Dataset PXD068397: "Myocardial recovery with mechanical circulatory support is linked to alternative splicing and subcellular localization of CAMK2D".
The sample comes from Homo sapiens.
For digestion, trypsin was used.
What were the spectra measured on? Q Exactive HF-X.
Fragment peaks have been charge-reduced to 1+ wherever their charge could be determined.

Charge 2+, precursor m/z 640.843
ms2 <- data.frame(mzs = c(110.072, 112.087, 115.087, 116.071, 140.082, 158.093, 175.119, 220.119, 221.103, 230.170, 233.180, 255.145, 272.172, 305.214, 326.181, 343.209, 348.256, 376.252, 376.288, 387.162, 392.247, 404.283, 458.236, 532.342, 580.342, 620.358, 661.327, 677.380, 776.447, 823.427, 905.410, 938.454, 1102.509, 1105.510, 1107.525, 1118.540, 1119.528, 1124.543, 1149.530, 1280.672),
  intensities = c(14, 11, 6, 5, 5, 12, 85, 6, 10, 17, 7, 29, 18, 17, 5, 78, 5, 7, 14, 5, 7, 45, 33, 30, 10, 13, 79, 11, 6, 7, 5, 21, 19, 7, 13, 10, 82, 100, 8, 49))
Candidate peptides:
1. (tmtpro)-SLDGVTNDR [0.99]
PTMs: a TMTpro tag on the N-terminus | Monoisotopic mass: 1279.6693 Da | Share of listed intensity explained: 32% | Backbone bonds with an ion: 5 of 8 | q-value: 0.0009 | Protein: 7-dehydrocholesterol reductase (DHCR7, Q9UBM7) | Residues: 14-22 | Protein's organism: Homo sapiens | Order taken from the database: L2-D3, T6-D8
Identified fragments: imm R-NH3 at 112.087; y1-NH3 at 158.093; y1 at 175.119; tag ion at 305.214; y3-NH3 at 387.162; b1 at 392.247; b3 at 620.358; y6 at 661.327; b4 at 677.380; b5 at 776.447; p at 1280.672